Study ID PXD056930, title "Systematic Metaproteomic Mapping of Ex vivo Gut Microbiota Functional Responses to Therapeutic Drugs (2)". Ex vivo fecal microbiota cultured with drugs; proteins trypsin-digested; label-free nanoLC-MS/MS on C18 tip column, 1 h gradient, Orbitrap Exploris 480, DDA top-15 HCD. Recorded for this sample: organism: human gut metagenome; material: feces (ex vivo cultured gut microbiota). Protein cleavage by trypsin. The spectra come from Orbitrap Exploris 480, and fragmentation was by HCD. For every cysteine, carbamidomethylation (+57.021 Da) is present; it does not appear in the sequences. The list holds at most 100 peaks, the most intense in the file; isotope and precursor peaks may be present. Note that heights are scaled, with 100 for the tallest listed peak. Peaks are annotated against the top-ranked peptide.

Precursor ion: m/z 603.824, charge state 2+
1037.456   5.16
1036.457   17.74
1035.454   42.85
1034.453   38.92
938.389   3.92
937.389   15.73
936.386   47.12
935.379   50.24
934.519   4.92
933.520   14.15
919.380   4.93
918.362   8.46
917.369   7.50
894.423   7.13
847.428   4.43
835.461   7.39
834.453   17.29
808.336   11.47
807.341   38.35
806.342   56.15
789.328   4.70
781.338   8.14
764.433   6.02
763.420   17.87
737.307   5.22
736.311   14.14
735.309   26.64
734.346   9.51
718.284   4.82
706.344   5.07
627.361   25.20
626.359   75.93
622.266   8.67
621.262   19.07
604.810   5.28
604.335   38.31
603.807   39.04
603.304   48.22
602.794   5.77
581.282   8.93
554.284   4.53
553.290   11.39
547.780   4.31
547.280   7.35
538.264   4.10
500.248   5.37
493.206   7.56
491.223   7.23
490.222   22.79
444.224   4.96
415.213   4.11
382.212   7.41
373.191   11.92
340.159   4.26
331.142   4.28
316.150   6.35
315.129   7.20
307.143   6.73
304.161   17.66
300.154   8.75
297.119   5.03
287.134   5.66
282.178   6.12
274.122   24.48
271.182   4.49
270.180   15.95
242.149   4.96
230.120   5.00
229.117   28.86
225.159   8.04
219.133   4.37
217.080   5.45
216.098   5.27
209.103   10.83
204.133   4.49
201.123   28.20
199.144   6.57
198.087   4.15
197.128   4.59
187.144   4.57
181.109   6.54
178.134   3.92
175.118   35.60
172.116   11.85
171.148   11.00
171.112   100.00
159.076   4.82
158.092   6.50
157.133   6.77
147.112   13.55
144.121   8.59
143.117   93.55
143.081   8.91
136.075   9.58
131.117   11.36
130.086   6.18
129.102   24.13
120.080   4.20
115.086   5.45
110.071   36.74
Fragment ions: imm H at 110.071; y1-NH3 at 158.092; y1 at 175.118; b2 at 274.122; int CVA at 331.142; b3 at 373.191; y7^2 at 382.212; b4 at 444.224; y10^2 at 547.280; y10^2 M+1 at 547.780; a5 at 553.290; b5 at 581.282; y6 at 626.359; y6 M+1 at 627.361; y7 at 763.420; y8 at 834.453; y8 M+1 at 835.461; y9 at 933.520; y9 M+1 at 934.519
Candidate peptides:
#1 LCVAHPSPAVR [0.99]
Elemental formula: C52H87N17O14S
Bond coverage: 6 of 10
Measured neutral mass: 1205.633 Da